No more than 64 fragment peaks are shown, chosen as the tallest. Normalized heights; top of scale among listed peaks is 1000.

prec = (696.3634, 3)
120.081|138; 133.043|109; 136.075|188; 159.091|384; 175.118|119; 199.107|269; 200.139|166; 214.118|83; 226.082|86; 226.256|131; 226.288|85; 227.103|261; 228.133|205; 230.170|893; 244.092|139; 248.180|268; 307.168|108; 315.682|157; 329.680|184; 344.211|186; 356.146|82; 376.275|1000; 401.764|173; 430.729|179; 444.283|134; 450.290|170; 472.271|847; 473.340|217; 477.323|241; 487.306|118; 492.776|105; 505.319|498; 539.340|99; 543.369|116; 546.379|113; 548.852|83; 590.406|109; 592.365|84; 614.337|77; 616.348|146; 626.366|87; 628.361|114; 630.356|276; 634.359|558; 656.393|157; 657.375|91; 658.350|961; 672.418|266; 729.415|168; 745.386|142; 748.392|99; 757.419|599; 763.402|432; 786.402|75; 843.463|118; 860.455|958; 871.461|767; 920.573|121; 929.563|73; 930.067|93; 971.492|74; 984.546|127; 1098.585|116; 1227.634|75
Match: (+229.16)-NQWVNLNEPEEEK(+229.16) 99%
PTMs: a TMT 6/10/11-plex tag on the N-terminus and a TMT 6/10/11-plex tag on K13
Calculated mass: 2086.0737 Da
Precursor mass error: -2.5 ppm
Bonds covered: 12 of 12
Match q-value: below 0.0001
Protein match: Protein transport protein Sec16A (SEC16A, O15027)
Organism: Homo sapiens
Fragment annotation: {"W immonium": 159.091, "internal-EP-CO": 199.107, "internal-NL-CO": 200.139, "internal-VN": 214.118, "internal-NE-H2O": 226.082, "internal-EP": 227.103, "internal-NL": 228.133, "cleaved tag": 230.170, "internal-NE": 244.092, "b1": 344.211, "internal-EPE": 356.146, "y1": 376.275, "y5++": 430.729, "b2": 472.271, "y2-H2O": 487.306, "y2": 505.319, "y3-H2O": 616.348, "a3": 630.356, "y3": 634.359, "b3": 658.350, "y4-H2O": 745.386, "b4": 757.419, "y4": 763.402, "a5": 843.463, "y5": 860.455, "b5": 871.461, "y6-H2O": 971.492, "b6": 984.546, "b7": 1098.585, "b8": 1227.634}

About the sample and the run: Material from Homo sapiens was analysed. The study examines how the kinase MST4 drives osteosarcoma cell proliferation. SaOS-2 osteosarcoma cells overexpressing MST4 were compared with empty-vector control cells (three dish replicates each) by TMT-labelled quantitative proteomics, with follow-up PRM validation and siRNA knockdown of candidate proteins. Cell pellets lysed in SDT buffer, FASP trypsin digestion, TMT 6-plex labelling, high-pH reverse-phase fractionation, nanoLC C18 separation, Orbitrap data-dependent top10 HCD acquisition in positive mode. Experimental condition: strain: SaOS-2; material: osteosarcoma cells; tmt mix: MST4 overexpression and empty vector control, three replicates each. Protein cleavage by trypsin. Mass spectrometer Orbitrap Fusion, fragmentation HCD.